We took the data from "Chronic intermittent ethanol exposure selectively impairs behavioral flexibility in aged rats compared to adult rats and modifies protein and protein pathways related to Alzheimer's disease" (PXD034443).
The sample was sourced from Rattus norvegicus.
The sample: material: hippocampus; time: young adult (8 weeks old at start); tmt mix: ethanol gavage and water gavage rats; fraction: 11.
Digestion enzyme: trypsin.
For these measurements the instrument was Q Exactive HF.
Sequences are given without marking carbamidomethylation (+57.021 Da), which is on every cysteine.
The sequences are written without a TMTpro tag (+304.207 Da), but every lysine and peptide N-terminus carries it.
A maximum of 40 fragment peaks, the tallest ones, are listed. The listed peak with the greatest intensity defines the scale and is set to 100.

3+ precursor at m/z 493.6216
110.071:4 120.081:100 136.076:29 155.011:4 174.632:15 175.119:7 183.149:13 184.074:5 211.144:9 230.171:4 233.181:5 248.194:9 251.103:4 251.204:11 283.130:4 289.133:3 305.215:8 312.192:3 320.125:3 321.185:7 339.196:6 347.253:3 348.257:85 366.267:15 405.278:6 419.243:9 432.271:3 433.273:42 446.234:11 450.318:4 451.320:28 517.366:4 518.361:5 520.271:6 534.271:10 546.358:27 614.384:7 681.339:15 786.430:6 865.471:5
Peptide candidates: {"QIFGDYK": 0.99}
Elemental formula: C57[13C]14H109N11[15N]4O18 | Calculated monoisotopic mass: 1477.8426 Da | Bond coverage: 5 of 6 | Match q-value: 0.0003 | Measured neutral mass: 1477.843 Da | Stretches of unproven order: G4-D5
Fragment ions: immonium F = 120.081 | b1 = 433.273 | immonium Y = 136.076 | y1 = 451.320 | b2 = 546.358 | tag ion = 305.215 | y2 = 614.384 | a1 = 405.278 | y4 = 786.430 | a2 = 518.361 | b5 = 865.471 | internal FGD = 320.125